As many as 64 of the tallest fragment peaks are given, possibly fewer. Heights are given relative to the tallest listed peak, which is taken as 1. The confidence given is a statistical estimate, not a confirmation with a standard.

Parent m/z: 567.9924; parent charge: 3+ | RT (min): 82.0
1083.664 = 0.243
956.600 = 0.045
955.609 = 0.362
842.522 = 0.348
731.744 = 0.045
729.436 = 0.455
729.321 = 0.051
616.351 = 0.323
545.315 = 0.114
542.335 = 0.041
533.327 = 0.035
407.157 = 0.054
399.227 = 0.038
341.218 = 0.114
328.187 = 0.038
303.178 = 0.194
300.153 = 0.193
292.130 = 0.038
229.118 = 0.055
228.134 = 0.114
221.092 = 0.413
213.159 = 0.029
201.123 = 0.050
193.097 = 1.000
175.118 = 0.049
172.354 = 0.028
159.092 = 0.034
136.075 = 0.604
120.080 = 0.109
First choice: GYADIVQLLLAK[+114.0429]GAR (prob. 99%)
Mods: a diglycine remnant of ubiquitin on K12 | Formula: C76H128N22O22 | Mass error: -1.2 ppm | Matched intensity: 93% | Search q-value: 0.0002 | Protein: Osteoclast-stimulating factor 1 (Ostf1, Q62422) | Protein positions: 151-165 | Protein's organism: Mus musculus | Neutral mass: 1700.955 Da | Stretches of unproven order: G1-Y2, I5-V6, G13-A14
Labelled peaks: [(136.075, "immonium Y"), (175.118, "y1"), (193.097, "a2"), (201.123, "DI-CO internal"), (213.159, "IV internal"), (221.092, "b2"), (228.134, "VQ internal"), (229.118, "DI internal"), (292.130, "b3"), (300.153, "ADI internal"), (303.178, "y3"), (328.187, "DIV internal"), (341.218, "IVQ internal"), (399.227, "ADIV internal"), (407.157, "b4"), (542.335, "y9++"), (545.315, "y4"), (616.351, "y5"), (729.436, "y6"), (842.522, "y7"), (955.609, "y8"), (1083.664, "y9")]

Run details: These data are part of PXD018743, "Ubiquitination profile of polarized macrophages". This one is from Mus musculus. Sample details: material: macrophages; treatment: interleukin-4; extract: K-ε-GG ubiquitin remnant peptide enrichment. The enzyme used for digestion was trypsin. Fragmentation: HCD; instrument: Q Exactive.